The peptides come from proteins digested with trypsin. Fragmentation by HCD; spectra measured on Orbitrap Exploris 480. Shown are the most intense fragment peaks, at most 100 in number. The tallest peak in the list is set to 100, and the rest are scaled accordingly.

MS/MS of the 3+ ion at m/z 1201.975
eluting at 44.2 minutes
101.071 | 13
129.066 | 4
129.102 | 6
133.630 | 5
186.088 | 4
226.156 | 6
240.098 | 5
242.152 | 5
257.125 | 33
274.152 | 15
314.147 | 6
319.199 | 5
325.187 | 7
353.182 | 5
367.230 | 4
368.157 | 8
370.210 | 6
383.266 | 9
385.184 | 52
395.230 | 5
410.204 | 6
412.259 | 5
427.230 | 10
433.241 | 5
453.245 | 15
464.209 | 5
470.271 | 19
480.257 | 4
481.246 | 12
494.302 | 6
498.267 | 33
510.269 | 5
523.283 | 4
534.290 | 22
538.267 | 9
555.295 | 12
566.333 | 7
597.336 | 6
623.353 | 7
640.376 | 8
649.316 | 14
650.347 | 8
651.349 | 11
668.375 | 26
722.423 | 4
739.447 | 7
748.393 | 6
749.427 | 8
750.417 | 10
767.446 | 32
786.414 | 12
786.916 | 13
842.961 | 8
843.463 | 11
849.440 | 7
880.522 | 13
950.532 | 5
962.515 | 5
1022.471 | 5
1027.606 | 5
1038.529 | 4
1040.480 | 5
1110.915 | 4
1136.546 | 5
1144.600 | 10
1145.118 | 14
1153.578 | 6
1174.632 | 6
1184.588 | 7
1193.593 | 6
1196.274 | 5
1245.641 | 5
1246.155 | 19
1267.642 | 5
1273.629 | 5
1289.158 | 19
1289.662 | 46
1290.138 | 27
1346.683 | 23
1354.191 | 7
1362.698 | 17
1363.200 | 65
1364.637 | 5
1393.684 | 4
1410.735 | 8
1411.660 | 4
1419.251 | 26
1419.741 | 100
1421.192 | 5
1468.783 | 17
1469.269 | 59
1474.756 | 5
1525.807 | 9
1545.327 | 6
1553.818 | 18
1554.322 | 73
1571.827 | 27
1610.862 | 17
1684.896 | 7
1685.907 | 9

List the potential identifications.
AGQQIGLVIFSSDNQFTILPKPGTELTVDTNATK, probability 98%

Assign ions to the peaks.
- a2, 101.071
- b2, 129.066
- y1-H2O, 129.102
- GQ internal, 186.088
- PK internal, 226.156
- b3-NH3, 240.098
- QI internal, 242.152
- b3, 257.125
- GQQ internal, 314.147
- y3, 319.199
- b4-NH3, 368.157
- QQI internal, 370.210
- IGLV internal, 383.266
- b4, 385.184
- QIGL internal, 412.259
- GQQI internal, 427.230
- y4, 433.241
- a5, 470.271
- b5-H2O, 480.257
- b5-NH3, 481.246
- b5, 498.267
- y5, 534.290
- b6-NH3, 538.267
- b6, 555.295
- a7, 640.376
- y6, 649.316
- b7-NH3, 651.349
- b7, 668.375
- a8, 739.447
- y7, 748.393
- b8-H2O, 749.427
- b8-NH3, 750.417
- b8, 767.446
- y15++, 786.414
- y15++ isotope, 786.916
- y16++, 842.961
- y16++ isotope, 843.463
- y8, 849.440
- b9, 880.522
- y9, 962.515
- b10, 1027.606
- y21++, 1144.600
- y22-NH3++, 1193.593
- parent-NH3+++, 1196.274
- y23++, 1245.641
- y24++, 1289.158
- y24++ isotope, 1289.662
- y13, 1346.683
- y25-NH3++, 1354.191
- y25++, 1362.698
- y26-NH3++, 1410.735
- y26++, 1419.251
- b27-H2O++, 1419.741
- y27++, 1468.783
- b28-H2O++, 1469.269
- y14, 1474.756
- y29-NH3++, 1545.327
- y29++, 1553.818
- y15, 1571.827
- y16, 1684.896
- y16 isotope, 1685.907

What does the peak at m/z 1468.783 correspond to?
For m/z 1468.783, the assignment is y27++: the last 27 residues (VIFSSDNQFTILPKPGTELTVDTNATK), charge 2+.

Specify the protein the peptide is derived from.
Xaa-Pro dipeptidyl-peptidase (Celly_2678, F0RAD2, Cellulophaga lytica), residues 564 to 597.